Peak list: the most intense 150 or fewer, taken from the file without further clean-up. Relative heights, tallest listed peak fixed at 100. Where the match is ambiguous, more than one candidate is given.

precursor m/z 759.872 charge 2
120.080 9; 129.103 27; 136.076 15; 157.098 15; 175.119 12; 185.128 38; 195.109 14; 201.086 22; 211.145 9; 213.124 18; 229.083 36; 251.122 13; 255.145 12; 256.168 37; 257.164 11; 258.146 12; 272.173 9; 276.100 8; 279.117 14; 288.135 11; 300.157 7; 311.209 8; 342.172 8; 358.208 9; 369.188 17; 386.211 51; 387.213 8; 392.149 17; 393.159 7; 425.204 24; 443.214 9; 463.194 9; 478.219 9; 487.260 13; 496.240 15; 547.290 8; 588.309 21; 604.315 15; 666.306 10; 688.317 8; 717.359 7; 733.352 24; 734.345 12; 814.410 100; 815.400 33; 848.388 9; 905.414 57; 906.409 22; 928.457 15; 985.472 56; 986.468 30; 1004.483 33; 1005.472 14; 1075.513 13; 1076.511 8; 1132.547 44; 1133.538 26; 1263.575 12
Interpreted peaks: y1 +R (175.12), y4 +PGG (386.21), y5 +T (487.26), y6 +T (588.31), y7 +E (717.36), y8 +P (814.41), y9 +N (928.46), y10 +G (985.47), y11 +F (1132.55), y12 +M (1263.58), b2 +VG (157.10), b3 +V (256.17), y4-NH3 (369.19), b7-NH3 (688.32), a2 (129.10), int(MF-CO) (251.12), int(MF) (279.12), int(TTP) (300.16), Imm-F (120.08), y4 M+1 (387.21), y10 M+1 (986.47)
Candidate: VGVMFGNPETTPGGR (prob. 99%)
Formula: C65H103N19O21S
Monoisotopic mass: 1517.7297 Da
Backbone bonds with an ion: 11 of 14
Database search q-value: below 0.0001
Protein: Protein RecA (recA, P0A451)
Residues: 212-226
Precursor neutral mass: 1517.729 Da
Order not fixed by the main ion series: V1-G2, P12-G14

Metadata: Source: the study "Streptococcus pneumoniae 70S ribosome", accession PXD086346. This sample is of Streptococcus pneumoniae TIGR4 origin. The study checks for ribosomal protein bL27 and its N-terminal processing in purified 70S ribosomes of Streptococcus pneumoniae. Ribosomes from wild-type TIGR4 are compared with those from a TIGR4 mutant lacking the Prp protease, one run each. The sample was digested using trypsin. Measured on Q Exactive HF.